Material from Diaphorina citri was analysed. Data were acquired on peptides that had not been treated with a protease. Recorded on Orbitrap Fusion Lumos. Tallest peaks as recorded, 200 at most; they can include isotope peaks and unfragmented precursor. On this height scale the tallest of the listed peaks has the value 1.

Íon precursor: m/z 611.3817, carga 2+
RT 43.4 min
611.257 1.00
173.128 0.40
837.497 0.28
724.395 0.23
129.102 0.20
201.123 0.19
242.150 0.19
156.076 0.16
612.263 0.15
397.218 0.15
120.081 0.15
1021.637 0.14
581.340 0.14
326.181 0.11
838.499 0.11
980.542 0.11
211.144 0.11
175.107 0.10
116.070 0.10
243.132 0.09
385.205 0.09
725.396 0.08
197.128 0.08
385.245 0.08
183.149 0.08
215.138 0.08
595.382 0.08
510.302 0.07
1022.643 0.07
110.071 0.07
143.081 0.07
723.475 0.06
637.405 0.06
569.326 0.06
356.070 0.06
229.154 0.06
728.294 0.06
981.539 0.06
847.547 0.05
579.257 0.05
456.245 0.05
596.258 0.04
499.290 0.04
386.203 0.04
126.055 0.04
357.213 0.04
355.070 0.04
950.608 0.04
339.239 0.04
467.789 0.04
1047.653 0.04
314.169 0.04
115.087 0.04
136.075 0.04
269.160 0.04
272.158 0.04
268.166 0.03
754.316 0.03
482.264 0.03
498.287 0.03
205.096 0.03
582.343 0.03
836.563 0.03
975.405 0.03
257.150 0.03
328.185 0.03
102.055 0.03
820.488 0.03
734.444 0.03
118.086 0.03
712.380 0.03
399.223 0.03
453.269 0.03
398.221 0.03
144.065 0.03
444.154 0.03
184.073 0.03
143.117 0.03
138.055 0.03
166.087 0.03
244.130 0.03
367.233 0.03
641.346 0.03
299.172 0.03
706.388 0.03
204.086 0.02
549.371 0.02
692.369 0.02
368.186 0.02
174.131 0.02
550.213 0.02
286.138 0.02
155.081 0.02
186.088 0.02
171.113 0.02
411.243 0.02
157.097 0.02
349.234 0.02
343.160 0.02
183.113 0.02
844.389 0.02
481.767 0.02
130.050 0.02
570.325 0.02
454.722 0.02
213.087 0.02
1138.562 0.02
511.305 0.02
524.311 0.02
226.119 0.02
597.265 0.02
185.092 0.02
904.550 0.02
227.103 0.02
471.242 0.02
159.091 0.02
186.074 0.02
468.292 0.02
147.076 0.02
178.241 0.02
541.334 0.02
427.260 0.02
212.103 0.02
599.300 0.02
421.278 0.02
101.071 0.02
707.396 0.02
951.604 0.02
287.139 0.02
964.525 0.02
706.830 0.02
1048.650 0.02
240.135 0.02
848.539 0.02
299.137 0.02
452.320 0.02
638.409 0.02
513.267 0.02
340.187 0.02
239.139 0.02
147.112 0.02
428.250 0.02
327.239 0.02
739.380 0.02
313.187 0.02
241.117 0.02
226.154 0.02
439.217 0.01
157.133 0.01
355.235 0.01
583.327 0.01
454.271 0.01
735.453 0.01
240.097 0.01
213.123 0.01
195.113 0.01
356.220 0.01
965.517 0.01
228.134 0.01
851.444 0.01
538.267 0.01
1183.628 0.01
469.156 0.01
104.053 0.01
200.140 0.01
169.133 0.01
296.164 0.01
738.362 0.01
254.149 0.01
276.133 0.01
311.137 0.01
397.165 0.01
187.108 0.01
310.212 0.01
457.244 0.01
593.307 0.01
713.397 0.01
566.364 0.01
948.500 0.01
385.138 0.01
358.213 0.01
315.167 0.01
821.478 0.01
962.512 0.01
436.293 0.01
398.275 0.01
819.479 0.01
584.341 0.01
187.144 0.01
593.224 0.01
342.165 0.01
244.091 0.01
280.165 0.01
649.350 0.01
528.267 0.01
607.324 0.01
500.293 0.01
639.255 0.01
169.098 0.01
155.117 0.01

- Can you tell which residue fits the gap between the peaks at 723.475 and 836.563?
  Peak-to-peak difference 113.088; matches leucine or isoleucine (L/I), residue mass 113.084.

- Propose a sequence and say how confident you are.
  SIANLKPLPIGV 99%

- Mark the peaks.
  118.086: y1
175.107: y2
385.245: y4
595.382: y6
723.475: y7
836.563: y8
950.608: y9
1021.637: y10
201.123: b2
272.158: b3
386.203: b4
499.290: b5
467.789: b9(2+)
1047.653: b10
157.097: y2-18
367.233: y4-18
183.113: b2-18
254.149: b3-18
482.264: b5-17
820.488: b8-17
173.128: a2
268.166: int(PIG)
299.172: int(IAN)
339.239: int(LKP)
421.278: int(PLPI)
436.293: int(KPLP)
452.320: int(LKPL)
174.131: a2 iso1
468.292: b9(2+) iso1
500.293: b5 iso1
951.604: y9 iso1
1022.643: y10 iso1
1048.650: b10 iso1

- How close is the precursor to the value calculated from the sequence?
  Since the calculated m/z is 611.3819, the error works out to -0.3 ppm.

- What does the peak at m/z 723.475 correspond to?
  m/z 723.475, ion y7, the last 7 residues (KPLPIGV), charge 1+.